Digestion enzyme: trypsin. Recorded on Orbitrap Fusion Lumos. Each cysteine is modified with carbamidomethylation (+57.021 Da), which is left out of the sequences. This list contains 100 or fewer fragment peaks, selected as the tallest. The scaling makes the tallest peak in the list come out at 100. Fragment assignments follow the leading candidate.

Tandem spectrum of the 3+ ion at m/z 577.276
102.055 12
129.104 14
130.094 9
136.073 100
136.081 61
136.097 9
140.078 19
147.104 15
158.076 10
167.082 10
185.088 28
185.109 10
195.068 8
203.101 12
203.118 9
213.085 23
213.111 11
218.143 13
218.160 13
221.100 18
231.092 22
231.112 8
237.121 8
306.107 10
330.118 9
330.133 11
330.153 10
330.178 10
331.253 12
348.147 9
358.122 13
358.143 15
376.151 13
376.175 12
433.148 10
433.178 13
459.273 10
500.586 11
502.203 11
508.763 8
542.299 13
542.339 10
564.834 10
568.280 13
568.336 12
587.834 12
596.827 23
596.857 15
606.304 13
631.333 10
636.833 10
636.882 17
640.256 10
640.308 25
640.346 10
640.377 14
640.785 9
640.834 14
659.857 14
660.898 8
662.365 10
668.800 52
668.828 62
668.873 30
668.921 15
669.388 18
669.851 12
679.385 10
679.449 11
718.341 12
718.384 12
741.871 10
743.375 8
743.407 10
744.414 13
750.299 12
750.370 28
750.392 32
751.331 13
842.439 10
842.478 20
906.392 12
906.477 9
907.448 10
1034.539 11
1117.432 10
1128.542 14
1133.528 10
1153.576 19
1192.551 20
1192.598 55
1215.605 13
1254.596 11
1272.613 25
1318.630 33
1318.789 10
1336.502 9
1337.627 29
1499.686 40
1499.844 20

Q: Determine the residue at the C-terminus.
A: The residue is lysine (K).

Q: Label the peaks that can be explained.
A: 218.14 y(2) | 606.30 y(5) | 743.38 y(6) | 906.48 y(7) | 1034.54 y(8) | 568.28 y(9)^2 | 1192.60 y(10) | 640.31 y(11)^2 | 668.83 y(12)^2 | 1499.69 y(13) | 750.37 y(13)^2 | 231.09 b(2) | 129.10 y(1)-H2O | 679.39 y(6)-CH4SO | 842.44 y(7)-CH4SO | 1215.61 y(11)-CH4SO | 1318.63 y(12)-H2O | 718.34 y(13)-CH4SO^2 | 213.09 b(2)-H2O | 376.15 b(3)-H2O | 433.18 b(4)-H2O | 102.06 a(1) | 203.10 a(2) | 136.07 Imm-Y

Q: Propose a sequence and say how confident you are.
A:
  ETYGSGTQYHM(ox)QLAK: 99%

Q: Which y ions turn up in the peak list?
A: y2, y5, y6, y7, y8, y9, y10, y11, y12 and y13.

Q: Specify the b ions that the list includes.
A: b2.